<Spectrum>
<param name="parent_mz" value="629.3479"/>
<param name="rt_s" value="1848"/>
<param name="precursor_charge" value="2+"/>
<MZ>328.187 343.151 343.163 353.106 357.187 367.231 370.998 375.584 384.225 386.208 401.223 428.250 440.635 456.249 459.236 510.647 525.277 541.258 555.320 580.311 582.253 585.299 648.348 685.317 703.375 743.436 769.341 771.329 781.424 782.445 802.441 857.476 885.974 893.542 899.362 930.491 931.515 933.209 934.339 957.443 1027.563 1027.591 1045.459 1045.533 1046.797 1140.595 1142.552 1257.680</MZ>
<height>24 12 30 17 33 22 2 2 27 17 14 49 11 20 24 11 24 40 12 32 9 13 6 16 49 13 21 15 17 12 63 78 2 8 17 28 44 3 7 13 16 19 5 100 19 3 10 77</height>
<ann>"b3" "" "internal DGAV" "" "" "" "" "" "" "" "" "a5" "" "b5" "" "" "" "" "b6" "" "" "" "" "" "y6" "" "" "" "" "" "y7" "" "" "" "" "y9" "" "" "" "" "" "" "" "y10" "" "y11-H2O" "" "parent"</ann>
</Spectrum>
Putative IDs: {"VIDGAVGAEWLK": 0.90}
Monoisotopic mass: 1256.6765 Da
Mass error: +3.8 ppm
Matched intensity: 41%
Backbone bonds with an ion: 4 of 11

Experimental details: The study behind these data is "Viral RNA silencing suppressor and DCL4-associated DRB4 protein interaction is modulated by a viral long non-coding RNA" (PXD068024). The specimen is from Nicotiana benthamiana. Experimental condition: material: leaf; treatment: TurboID-EYFP-p14 (bait); extract: streptavidin enrichment of biotinylated proteins; dose: 200 µM biotin; time: 40 h post-infiltration plus 6 h biotin; method: timsTOF Pro 2, DDA. The protease used was trypsin.